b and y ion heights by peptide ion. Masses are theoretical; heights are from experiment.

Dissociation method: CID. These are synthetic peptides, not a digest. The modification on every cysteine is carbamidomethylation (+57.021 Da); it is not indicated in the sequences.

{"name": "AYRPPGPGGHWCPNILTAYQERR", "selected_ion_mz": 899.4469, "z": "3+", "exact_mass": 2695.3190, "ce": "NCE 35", "mass_to_charge": [294.664, 331.220, 370.198, 376.196, 391.209, 427.219, 460.263, 462.238, 488.262, 495.749, 518.780, 575.322, 588.321, 588.789, 632.344, 642.336, 668.804, 680.870, 717.330, 739.389, 751.385, 760.886, 774.352, 796.410, 822.422, 830.894, 853.432, 887.436, 922.455, 923.469, 937.960, 950.965, 973.478, 979.476, 990.490, 1028.003, 1036.553, 1055.010, 1056.513, 1105.040, 1149.637, 1153.566, 1176.570, 1183.560, 1231.617, 1261.611, 1263.680, 1336.600, 1360.733, 1520.764, 1547.696, 1773.864, 1945.949, 1957.945], "int": [2, 10, 1, 3, 24, 3, 3, 4, 2, 6, 2, 22, 6, 6, 4, 6, 30, 19, 8, 13, 11, 15, 42, 10, 14, 10, 24, 48, 6, 7, 2, 4, 11, 4, 10, 5, 5, 8, 19, 16, 29, 100, 11, 27, 3, 38, 5, 4, 5, 2, 4, 2, 1, 1], "ion": ["y4++", "y2", "b7++", "y5++", "b3", "b9++", "y3", "y7++", "b4", "b10++", "y8++", "y9++", "y4", "b11++", "y10++", "b6", "b12++", "y11++", "b13++", "b7", "y5", "y12++", "b14++", "b8", "y6", "b15++", "b9", "b16++", "y14++", "y7", "b17++", "y15++", "b18++", "y16++", "b10", "y17++", "y8", "b19++", "y18++", "y19++", "y9", "y20++", "b11", "b21++", "y21++", "b22++", "y10", "b12", "y11", "y12", "b14", "b16", "b18", "y16"]}

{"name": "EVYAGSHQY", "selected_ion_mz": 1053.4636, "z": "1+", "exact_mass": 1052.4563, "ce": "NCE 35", "mass_to_charge": [310.140, 392.182, 447.199, 463.219, 520.240, 534.231, 591.252, 607.272, 662.289, 744.331, 825.353, 872.390, 924.421], "int": [1, 1, 20, 1, 1, 6, 19, 2, 29, 34, 47, 100, 7], "ion": ["y2", "b3", "y3", "b4", "b5", "y4", "y5", "b6", "y6", "b7", "y7", "b8", "y8"]}

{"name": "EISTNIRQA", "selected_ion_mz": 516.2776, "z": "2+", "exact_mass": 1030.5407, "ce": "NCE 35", "mass_to_charge": [218.114, 243.134, 244.153, 301.174, 330.166, 351.698, 374.215, 395.214, 407.725, 431.214, 451.756, 471.754, 487.299, 545.257, 601.342, 658.341, 702.389, 789.421, 814.442, 902.505, 942.500], "int": [10, 14, 1, 1, 3, 6, 100, 55, 4, 2, 2, 20, 28, 4, 29, 7, 12, 54, 9, 1, 1], "ion": ["y2", "b2", "y4++", "y5++", "b3", "y6++", "y3", "y7++", "b7++", "b4", "y8++", "b8++", "y4", "b5", "y5", "b6", "y6", "y7", "b7", "y8", "b8"]}

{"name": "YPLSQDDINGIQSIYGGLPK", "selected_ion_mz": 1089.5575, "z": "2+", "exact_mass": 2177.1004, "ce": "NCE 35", "mass_to_charge": [357.250, 374.207, 414.271, 461.239, 471.293, 538.311, 589.298, 623.843, 634.356, 704.325, 737.899, 747.440, 795.412, 819.352, 834.472, 859.441, 902.957, 932.436, 962.531, 1046.479, 1075.615, 1103.500, 1132.636, 1216.584, 1246.679, 1344.643, 1359.763, 1431.675, 1474.790, 1544.759, 1589.817, 1707.822, 1717.875, 1764.844, 1804.908, 1821.865, 1917.992, 1934.949], "int": [2, 5, 5, 5, 20, 1, 8, 1, 55, 28, 1, 14, 1, 35, 50, 1, 10, 21, 68, 22, 13, 7, 65, 26, 100, 18, 52, 5, 48, 19, 38, 8, 14, 2, 34, 4, 27, 29], "ion": ["y3", "b3", "y4", "b4", "y5", "y10++", "b5", "y12++", "y6", "b6", "y14++", "y7", "y15++", "b7", "y8", "y16++", "y17++", "b8", "y9", "b9", "y10", "b10", "y11", "b11", "y12", "b12", "y13", "b13", "y14", "b14", "y15", "b15", "y16", "b16", "y17", "b17", "y18", "b18"]}

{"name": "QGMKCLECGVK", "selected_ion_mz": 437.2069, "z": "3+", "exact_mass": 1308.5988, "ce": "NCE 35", "mass_to_charge": [147.113, 152.105, 186.087, 223.115, 232.120, 246.181, 296.642, 303.130, 303.203, 317.128, 353.184, 359.672, 424.194, 433.199, 445.223, 463.233, 497.246, 532.720, 562.767, 582.254, 591.277, 592.276, 605.253, 705.360, 718.337, 847.380, 865.391], "int": [19, 1, 3, 1, 7, 14, 6, 16, 16, 7, 6, 7, 19, 8, 3, 100, 22, 9, 21, 24, 30, 83, 3, 15, 2, 2, 3], "ion": ["y1", "y3++", "b2", "b4++", "y4++", "y2", "y5++", "b5++", "y3", "b3", "y6++", "b6++", "b7++", "y7++", "b4", "y4", "y8++", "b9++", "y9++", "b10++", "y10++", "y5", "b5", "y6", "b6", "b7", "y7"]}

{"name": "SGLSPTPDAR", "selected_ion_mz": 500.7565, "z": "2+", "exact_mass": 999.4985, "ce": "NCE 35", "mass_to_charge": [145.061, 175.119, 246.156, 258.145, 280.145, 328.672, 345.177, 361.183, 372.188, 428.730, 442.230, 457.241, 458.236, 543.277, 559.283, 640.330, 656.336, 743.368, 755.357, 826.394, 856.452, 913.474], "int": [1, 1, 9, 11, 1, 9, 37, 1, 20, 5, 5, 1, 8, 4, 3, 1, 100, 32, 7, 1, 1, 1], "ion": ["b2", "y1", "y2", "b3", "y5++", "y6++", "b4", "y3", "y7++", "y8++", "b5", "y9++", "y4", "b6", "y5", "b7", "y6", "y7", "b8", "b9", "y8", "y9"]}

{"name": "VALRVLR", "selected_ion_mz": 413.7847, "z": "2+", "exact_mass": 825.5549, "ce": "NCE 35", "mass_to_charge": [171.113, 175.119, 270.187, 272.190, 284.197, 288.203, 326.729, 328.732, 364.250, 387.271, 440.298, 539.366, 543.373, 652.450, 656.457, 727.494], "int": [25, 74, 2, 3, 2, 14, 1, 15, 17, 36, 19, 17, 3, 100, 4, 2], "ion": ["b2", "y1", "b5++", "y4++", "b3", "y2", "b6++", "y5++", "y6++", "y3", "b4", "b5", "y4", "b6", "y5", "y6"]}

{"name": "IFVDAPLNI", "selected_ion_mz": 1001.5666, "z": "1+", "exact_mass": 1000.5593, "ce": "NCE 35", "mass_to_charge": [359.229, 456.282, 475.255, 527.319, 546.292, 642.346, 643.345, 741.414, 756.429, 870.472, 888.483], "int": [1, 100, 1, 11, 8, 7, 5, 12, 17, 44, 6], "ion": ["y3", "y4", "b4", "y5", "b5", "y6", "b6", "y7", "b7", "b8", "y8"]}

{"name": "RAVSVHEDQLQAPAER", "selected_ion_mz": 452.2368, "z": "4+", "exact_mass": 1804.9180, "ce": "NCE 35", "mass_to_charge": [164.111, 175.119, 217.463, 228.146, 236.629, 257.161, 260.477, 272.148, 298.819, 304.162, 325.690, 327.214, 336.177, 341.505, 375.199, 379.200, 390.212, 392.719, 414.246, 421.886, 445.565, 472.251, 493.911, 501.595, 511.754, 513.314, 514.262, 543.289, 550.613, 568.296, 578.783, 632.326, 647.313, 667.844, 671.347, 716.371, 740.363, 784.431, 789.897, 894.443], "int": [1, 1, 1, 1, 31, 1, 1, 7, 1, 1, 1, 3, 4, 2, 4, 15, 1, 1, 1, 100, 74, 60, 1, 1, 34, 1, 1, 26, 1, 19, 1, 55, 1, 38, 6, 1, 1, 1, 1, 1], "ion": ["b3++", "y1", "b6+++", "b2", "y4++", "b5++", "b7+++", "y5++", "b8+++", "y2", "b6++", "b3", "y6++", "b9+++", "y3", "b10+++", "b7++", "y7++", "b4", "b11+++", "b12+++", "y4", "y13+++", "b14+++", "b9++", "b5", "y9++", "y5", "y15+++", "b10++", "y10++", "b11++", "y11++", "b12++", "y6", "b13++", "y13++", "y7", "y14++", "b8"]}

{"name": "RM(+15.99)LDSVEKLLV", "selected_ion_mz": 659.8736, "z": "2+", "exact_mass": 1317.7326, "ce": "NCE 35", "mass_to_charge": [231.170, 301.200, 304.144, 310.147, 344.254, 359.681, 394.250, 417.228, 424.203, 451.763, 472.349, 488.250, 508.305, 532.255, 544.792, 601.334, 601.392, 619.287, 700.460, 718.355, 787.492, 847.398, 902.519, 975.493, 1015.603, 1088.577, 1162.639, 1201.661], "int": [1, 1, 3, 1, 6, 1, 1, 5, 1, 1, 9, 9, 1, 15, 83, 100, 100, 7, 1, 22, 6, 36, 1, 23, 1, 2, 1, 1], "ion": ["y2", "y5++", "b2", "b5++", "y3", "b6++", "y7++", "b3", "b7++", "y8++", "y4", "b8++", "y9++", "b4", "b9++", "b10++", "y5", "b5", "y6", "b6", "y7", "b7", "y8", "b8", "y9", "b9", "y10", "b10"]}

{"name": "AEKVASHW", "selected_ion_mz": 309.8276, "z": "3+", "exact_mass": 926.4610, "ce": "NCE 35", "mass_to_charge": [165.095, 201.087, 205.097, 214.629, 215.098, 250.616, 329.182, 342.156, 362.193, 364.198, 428.719, 429.188, 499.287, 500.225, 586.320, 599.294], "int": [1, 72, 24, 5, 5, 21, 7, 4, 35, 86, 100, 49, 1, 28, 1, 2], "ion": ["b3++", "b2", "y1", "b4++", "y3++", "y4++", "b3", "y2", "b7++", "y6++", "y7++", "y3", "b5", "y4", "b6", "y5"]}

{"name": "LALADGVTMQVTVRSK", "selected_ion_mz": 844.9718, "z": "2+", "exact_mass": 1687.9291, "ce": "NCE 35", "mass_to_charge": [298.213, 369.250, 390.246, 484.277, 489.314, 525.292, 541.298, 590.362, 603.337, 640.366, 660.851, 689.430, 696.369, 728.403, 741.414, 752.911, 788.430, 817.489, 872.455, 948.530, 1000.513, 1049.577, 1099.582, 1148.646, 1200.629, 1205.667, 1299.698, 1320.694, 1391.731, 1455.799, 1504.815, 1542.831], "int": [4, 5, 7, 5, 11, 5, 8, 22, 27, 12, 7, 18, 32, 17, 9, 40, 21, 100, 14, 22, 6, 55, 7, 8, 5, 37, 2, 18, 7, 5, 2, 10], "ion": ["b3", "b4", "y3", "b5", "y4", "y9++", "b6", "y5", "y11++", "b7", "y12++", "y6", "y13++", "b14++", "b8", "y14++", "y15++", "y7", "b9", "y8", "b10", "y9", "b11", "y10", "b12", "y11", "b13", "y12", "y13", "b14", "y14", "b15"]}

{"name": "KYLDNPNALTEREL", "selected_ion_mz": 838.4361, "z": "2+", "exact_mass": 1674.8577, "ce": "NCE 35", "mass_to_charge": [261.145, 292.166, 405.250, 416.232, 417.246, 423.211, 473.254, 515.272, 520.277, 546.288, 578.801, 630.317, 634.320, 636.315, 647.336, 692.857, 708.367, 731.372, 760.420, 772.889, 774.389, 831.457, 845.415, 916.452, 945.500, 1029.536, 1042.553, 1130.584, 1156.596, 1259.627, 1271.623, 1384.707, 1415.728, 1547.770], "int": [1, 3, 6, 1, 10, 1, 1, 1, 40, 6, 1, 1, 7, 1, 24, 1, 8, 2, 16, 18, 9, 8, 1, 5, 8, 11, 93, 3, 100, 5, 24, 24, 1, 11], "ion": ["y2", "b2", "b3", "y7++", "y3", "b7++", "y8++", "b9++", "b4", "y4", "y10++", "b11++", "b5", "y11++", "y5", "y12++", "b12++", "b6", "y6", "b13++", "y13++", "y7", "b7", "b8", "y8", "b9", "y9", "b10", "y10", "b11", "y11", "y12", "b12", "y13"]}